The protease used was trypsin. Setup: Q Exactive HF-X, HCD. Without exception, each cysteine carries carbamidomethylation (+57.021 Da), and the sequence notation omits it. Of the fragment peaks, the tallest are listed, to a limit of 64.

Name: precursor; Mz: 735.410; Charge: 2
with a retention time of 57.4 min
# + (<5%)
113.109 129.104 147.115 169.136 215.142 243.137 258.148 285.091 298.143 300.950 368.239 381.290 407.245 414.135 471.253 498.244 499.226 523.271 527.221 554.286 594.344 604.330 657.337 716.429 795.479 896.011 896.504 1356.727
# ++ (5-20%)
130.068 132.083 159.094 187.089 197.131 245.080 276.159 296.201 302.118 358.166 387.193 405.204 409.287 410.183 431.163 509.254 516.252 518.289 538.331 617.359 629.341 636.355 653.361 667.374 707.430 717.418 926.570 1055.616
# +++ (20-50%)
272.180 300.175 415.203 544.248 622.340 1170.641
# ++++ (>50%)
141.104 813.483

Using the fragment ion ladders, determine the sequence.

The precursor at m/z 735.410, charge 2+, has a neutral mass of 1468.805 Da.

From the C-terminus, the y series, with water plus one proton (19.018) as its origin:
y1 147.115: +128.097 = K
y2 276.159: +129.044 = E
y3 405.204: +129.045 = E
y4 518.289: +113.085 = L/I
y5 617.359: +99.070 = V
y6 716.429: +99.070 = V
y7 813.483: +97.054 = P
y8 926.570: +113.087 = L/I
y9 1055.616: +129.046 = E
y10 1170.641: +115.025 = D
y11 1356.727: +186.086 = W
Last y -> MH+ (whole peptide): 113.09 = L/I

Stepping through the b ions from the N-terminus, beginning from a proton (1.007):
b2 300.175: +299.168 = tentatively L/I + W, order unknown
b3 415.203: +115.028 = D
b4 544.248: +129.045 = E
b5 657.337: +113.089 = L/I

Matched peptide: IWDEIPVVIEEK. Calculated mass: 1468.781 Da. Caveat: nothing in these steps tells L from I.

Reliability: firm, 99%
Ions assigned: [(813.483, "y7"), (1170.641, "y10"), (272.180, "a2"), (300.175, "b2"), (544.248, "b4"), (415.203, "b3"), (431.163, "internal-WDE"), (159.094, "immonium W"), (518.289, "y4"), (296.201, "internal-PVV"), (358.166, "internal-DEI"), (926.570, "y8"), (302.118, "internal-WD"), (516.252, "a4"), (617.359, "y5"), (538.331, "internal-PVVIE"), (405.204, "y3"), (1055.616, "y9"), (245.080, "internal-DE"), (667.374, "internal-PVVIEE"), (197.131, "internal-PV"), (409.287, "internal-IPVV"), (387.193, "y3-H2O"), (276.159, "y2"), (629.341, "a5"), (471.253, "internal-VIEE"), (243.137, "internal-EI"), (1356.727, "y11"), (657.337, "b5"), (147.115, "y1"), (169.136, "internal-PV-CO"), (215.142, "internal-EI-CO"), (407.245, "y7++"), (258.148, "y2-H2O"), (795.479, "y7-H2O"), (129.104, "y1-H2O"), (716.429, "y6")]